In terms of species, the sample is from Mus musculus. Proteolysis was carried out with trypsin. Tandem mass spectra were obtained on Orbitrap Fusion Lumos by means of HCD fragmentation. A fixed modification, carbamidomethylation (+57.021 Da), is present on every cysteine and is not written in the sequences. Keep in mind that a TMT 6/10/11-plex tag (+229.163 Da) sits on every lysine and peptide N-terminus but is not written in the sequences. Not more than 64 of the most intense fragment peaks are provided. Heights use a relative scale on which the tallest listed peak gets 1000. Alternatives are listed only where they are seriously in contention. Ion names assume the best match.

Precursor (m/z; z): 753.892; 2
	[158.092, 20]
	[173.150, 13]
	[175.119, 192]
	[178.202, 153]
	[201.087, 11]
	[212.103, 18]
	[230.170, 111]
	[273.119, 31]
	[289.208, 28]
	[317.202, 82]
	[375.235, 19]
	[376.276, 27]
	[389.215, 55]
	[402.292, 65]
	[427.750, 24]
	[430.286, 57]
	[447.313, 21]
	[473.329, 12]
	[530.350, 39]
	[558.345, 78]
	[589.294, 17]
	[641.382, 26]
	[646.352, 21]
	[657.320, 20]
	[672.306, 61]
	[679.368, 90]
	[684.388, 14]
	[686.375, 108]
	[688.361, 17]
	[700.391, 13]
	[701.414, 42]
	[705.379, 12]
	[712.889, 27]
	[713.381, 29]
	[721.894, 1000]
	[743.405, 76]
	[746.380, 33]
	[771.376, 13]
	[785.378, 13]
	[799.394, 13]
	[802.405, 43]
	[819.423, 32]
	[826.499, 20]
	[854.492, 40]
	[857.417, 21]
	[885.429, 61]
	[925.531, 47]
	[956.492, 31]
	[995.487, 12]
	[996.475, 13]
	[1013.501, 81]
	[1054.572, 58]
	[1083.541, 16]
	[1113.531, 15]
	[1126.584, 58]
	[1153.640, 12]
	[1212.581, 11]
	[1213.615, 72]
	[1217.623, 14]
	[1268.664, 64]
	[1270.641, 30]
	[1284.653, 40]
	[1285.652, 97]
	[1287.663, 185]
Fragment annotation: {"y1 +R": 175.119, "y3 +VD": 389.215, "y5 +AE": 589.294, "y6 +V": 688.361, "y7 +N": 802.405, "b1 +S": 317.202, "b2 +I": 430.286, "b3 +Q": 558.345, "b4 +M(ox)": 705.379, "b5 +N": 819.423, "y1-NH3": 158.092, "y2-NH3": 273.119, "y7-NH3": 785.378, "y9-CH4SO": 1013.501, "y10-CH4SO": 1126.584, "b4-CH4SO": 641.382, "b6-CH4SO": 854.492, "b7-CH4SO": 925.531, "b8-CH4SO": 1054.572, "b9-CH4SO": 1153.640, "b10-CH4SO": 1268.664, "a1": 289.208, "a2": 402.292, "a3": 530.350, "precursor-CH4SO(2+)": 721.894, "tag ion": 230.170}
Putative peptide: SIQM(ox)NVAEVDR
How sure: 0.99
Chemical formula: C59[13C]4H108N17[15N]O22S
Calculated monoisotopic mass: 1505.7711 Da
Explained intensity: 60%
Backbone bonds with an ion: 8 of 10
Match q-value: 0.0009